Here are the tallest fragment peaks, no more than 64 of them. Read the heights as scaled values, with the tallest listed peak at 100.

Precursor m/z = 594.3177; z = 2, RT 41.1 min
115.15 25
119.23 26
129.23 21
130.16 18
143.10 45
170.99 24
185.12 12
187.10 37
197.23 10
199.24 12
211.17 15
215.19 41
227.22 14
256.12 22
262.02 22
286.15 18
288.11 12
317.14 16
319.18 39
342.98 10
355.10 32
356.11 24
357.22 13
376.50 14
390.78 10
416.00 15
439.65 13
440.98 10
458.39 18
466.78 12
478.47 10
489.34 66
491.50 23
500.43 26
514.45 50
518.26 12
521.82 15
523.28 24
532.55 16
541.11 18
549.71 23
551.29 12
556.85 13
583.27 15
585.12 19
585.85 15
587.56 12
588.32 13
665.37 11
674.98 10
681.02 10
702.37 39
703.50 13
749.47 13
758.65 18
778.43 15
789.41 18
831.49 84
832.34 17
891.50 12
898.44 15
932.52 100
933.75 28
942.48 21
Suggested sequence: AALTENVGLGDK - 0.99
Modifications: none
Precursor mass error: +1.2 ppm
Backbone bonds with an ion: 8 of 11
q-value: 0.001
Neutral mass: 1186.621 Da
Order not shown by the fragments: G8-L9, D11-K12
Peaks accounted for: [(115.15, "a2"), (143.10, "b2"), (256.12, "b3"), (262.02, "y2"), (319.18, "y3"), (357.22, "b4"), (466.78, "y9^2"), (489.34, "y5"), (514.45, "y10-18^2"), (523.28, "y10^2"), (583.27, "b6-17"), (588.32, "y6"), (702.37, "y7"), (703.50, "y7 M+1"), (831.49, "y8"), (832.34, "y8 M+1"), (932.52, "y9")]

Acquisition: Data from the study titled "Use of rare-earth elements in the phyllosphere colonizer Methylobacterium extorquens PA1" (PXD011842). Taxonomy: Methylorubrum extorquens PA1. Experimental condition: strain: PA1; material: bacterial cells. The digestion used trypsin. The fragmentation method was HCD, and the measurements were made on Orbitrap Fusion. Fragments were measured at unit resolution, so match them within 0.5 m/z.